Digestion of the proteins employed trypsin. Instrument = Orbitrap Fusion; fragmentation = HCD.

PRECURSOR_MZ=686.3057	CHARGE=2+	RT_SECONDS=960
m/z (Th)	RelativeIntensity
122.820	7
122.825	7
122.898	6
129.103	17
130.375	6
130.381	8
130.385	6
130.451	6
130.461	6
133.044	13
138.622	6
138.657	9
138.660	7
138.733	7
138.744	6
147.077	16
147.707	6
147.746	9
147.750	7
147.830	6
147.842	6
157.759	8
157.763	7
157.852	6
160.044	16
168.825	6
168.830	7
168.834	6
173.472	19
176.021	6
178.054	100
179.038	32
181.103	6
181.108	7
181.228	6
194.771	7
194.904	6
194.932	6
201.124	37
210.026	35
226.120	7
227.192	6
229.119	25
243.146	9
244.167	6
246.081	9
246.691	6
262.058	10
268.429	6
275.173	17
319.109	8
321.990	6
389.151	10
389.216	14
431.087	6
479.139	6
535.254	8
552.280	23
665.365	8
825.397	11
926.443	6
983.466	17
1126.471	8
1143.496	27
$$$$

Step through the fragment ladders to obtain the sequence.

The precursor sits at m/z 686.3057 with charge 2+, so the neutral mass is 1370.597 Da.

y ladder as read from the C-terminus, with water plus a proton (19.018) as the base:
y1 147.077: +128.059 = Q
y2 275.173: +128.096 = K
y3 389.216: +114.043 = N
y4 552.280: +163.064 = Y
y5 665.365: +113.085 = L/I
y6 825.397: +160.032 = C(+57.02)
y7 926.443: +101.046 = T
y8 983.466: +57.023 = G
y9 1143.496: +160.030 = C(+57.02)
Remaining mass between the last y ion and MH+: 228.11 = a gap that fits D + L/I, or E + V, or M + P (order open)

b fragments, read from the N-terminus, starting with one proton (1.007):
b2 229.119: +228.112 = a gap that fits D + L/I, or E + V, or M + P (order open)
b3 389.151: +160.032 = C(+57.02)

Combined: [gap 228.112]C[Carbamidomethyl]GTC[Carbamidomethyl]LYNKQ. These steps give only the mass of each gap. L = Leu or Ile.

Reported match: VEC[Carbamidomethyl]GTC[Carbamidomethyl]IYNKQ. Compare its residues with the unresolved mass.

VE weighs 228.111, for the gap of 228.112.
Peptide mass: 1370.596 Da (calculated).

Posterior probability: 99%
Marked peaks:
201.124,a2
1143.496,y9
229.119,b2
552.280,y4
275.173,y2
983.466,y8
147.077,y1
389.216,y3
133.044,imm C(cam)
825.397,y6
389.151,b3
665.365,y5
1126.471,y9-NH3
535.254,y4-NH3
319.109,int C[Carbamidomethyl]GT
479.139,int C[Carbamidomethyl]GTC[Carbamidomethyl]
926.443,y7